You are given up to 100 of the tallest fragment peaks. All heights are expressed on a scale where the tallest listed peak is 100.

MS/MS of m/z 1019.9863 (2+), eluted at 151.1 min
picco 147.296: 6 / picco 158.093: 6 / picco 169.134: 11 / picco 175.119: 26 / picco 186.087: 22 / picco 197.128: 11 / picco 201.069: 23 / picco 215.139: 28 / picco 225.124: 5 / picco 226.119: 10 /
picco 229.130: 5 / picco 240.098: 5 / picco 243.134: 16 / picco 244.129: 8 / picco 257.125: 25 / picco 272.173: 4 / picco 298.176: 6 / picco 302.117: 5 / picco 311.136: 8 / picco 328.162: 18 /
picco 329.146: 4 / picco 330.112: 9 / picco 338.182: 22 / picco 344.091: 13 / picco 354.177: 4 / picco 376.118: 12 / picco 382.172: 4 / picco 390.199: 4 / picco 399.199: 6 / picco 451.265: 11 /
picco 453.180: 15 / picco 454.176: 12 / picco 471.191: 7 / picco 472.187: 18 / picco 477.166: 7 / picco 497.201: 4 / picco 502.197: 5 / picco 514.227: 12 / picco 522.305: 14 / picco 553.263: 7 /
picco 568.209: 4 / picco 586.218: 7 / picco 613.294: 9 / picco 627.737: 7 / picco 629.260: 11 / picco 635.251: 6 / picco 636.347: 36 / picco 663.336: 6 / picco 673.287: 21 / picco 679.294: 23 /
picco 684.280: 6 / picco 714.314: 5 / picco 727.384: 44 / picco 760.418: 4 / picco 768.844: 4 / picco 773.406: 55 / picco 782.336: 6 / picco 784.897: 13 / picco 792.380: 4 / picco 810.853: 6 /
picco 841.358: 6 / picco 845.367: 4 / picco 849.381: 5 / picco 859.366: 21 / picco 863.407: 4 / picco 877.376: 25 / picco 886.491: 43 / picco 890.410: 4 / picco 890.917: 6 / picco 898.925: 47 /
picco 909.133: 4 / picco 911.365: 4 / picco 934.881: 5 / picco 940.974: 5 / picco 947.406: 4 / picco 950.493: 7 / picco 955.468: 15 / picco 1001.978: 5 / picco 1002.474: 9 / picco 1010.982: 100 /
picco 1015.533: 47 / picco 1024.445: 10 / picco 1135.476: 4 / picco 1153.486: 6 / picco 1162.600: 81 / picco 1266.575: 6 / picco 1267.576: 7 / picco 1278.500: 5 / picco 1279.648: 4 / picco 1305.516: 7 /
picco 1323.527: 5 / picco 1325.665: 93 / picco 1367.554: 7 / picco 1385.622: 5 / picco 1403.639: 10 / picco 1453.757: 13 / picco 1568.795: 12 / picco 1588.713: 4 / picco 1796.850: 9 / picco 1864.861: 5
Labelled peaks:
- y1, 175.119
- y2, 338.182
- y3, 451.265
- y4, 522.305
- y5, 636.347
- y6, 773.406
- y7, 886.491
- y8, 1015.533
- y9, 1162.600
- y10, 1325.665
- y10(2+), 663.336
- y11, 1453.757
- y11(2+), 727.384
- y12, 1568.795
- y12(2+), 784.897
- y13, 1796.850
- y13(2+), 898.925
- y14(2+), 955.468
- b2, 243.134
- b3, 471.191
- b4, 586.218
- b5, 714.314
- b6, 877.376
- b7, 1024.445
- b8, 1153.486
- b9, 1266.575
- b10, 1403.639
- b12, 1588.713
- b14, 1864.861
- y1-NH3, 158.093
- y13-NH3(2+), 890.410
- b2-H2O, 225.124
- b3-H2O, 453.180
- b4-H2O, 568.209
- b6-H2O, 859.366
- b8-H2O, 1135.476
- b10-H2O, 1385.622
- a2, 215.139
- a6, 849.381
- parent-H2O(2+), 1010.982
- NA internal, 186.087
- DK internal, 244.129
- C(nem)D internal, 344.091
- C(nem)DK internal, 472.187
- YFEL internal, 553.263
- C(nem)DKY internal, 635.251
- y13-NH3(2+) isotope, 890.917
- b9 isotope, 1267.576
Putative peptide: EIC(nem)DKYFELHNAIYR
Match confidence: 99%
Modified residues: N-ethylmaleimide on C3; Precursor error: -1.9 ppm; Intensity explained: 71%; Cleavages seen: 14 of 14; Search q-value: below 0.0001; Source protein: Methionine--tRNA ligase, cytoplasmic (MetRS, A1ZBE9); Position in protein: 321-335; Species: Drosophila melanogaster; Measured neutral mass: 2037.958 Da; Order not fixed by the main ion series: none

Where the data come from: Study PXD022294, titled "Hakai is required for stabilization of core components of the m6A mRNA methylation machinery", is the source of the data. This sample is of Drosophila melanogaster origin. Recorded for this sample: strain: S2R+; material: cells; genotype: control knockdown (lacZ dsRNA). Digested with trypsin. Instrument = Q Exactive Plus; fragmentation = HCD.